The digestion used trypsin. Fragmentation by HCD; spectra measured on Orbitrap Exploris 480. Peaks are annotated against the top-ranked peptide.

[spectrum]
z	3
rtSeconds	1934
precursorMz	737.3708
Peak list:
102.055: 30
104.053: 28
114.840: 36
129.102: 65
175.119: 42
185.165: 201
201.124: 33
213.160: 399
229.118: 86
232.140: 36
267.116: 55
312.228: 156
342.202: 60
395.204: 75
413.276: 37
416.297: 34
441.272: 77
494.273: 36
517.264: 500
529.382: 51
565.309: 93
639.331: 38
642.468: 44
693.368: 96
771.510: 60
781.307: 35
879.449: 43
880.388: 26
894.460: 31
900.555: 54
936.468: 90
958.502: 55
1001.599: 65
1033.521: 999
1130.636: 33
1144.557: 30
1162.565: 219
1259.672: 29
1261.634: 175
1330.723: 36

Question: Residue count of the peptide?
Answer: Number of residues: 18.

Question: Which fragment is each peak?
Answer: 102.06: imm. E | 104.05: imm. M | 175.12: y1 | 267.12: a2 | 395.20: a3 | 416.30: y3 | 529.38: y4 | 642.47: y5 | 771.51: y6 | 781.31: b6 | 880.39: b7 | 894.46: y15 2+ | 900.56: y7 | 958.50: y16 2+ | 1001.60: y8 | 1130.64: y9 | 1259.67: y10 | 1330.72: y11

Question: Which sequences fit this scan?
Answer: MYKDDQVAEETEEIILKR
ID confidence: 0.99
Next best: none
Probable co-eluting peptide: VLVEPGWQAVYGR (2+, m/z 737.40): 213.16: b2 | 232.14: y2 | 312.23: b3 | 441.27: b4 | 494.27: y4 | 565.31: y5 | 693.37: y6 | 879.45: y7 | 936.47: y8 | 1033.52: y9 | 1162.57: y10 | 1261.63: y11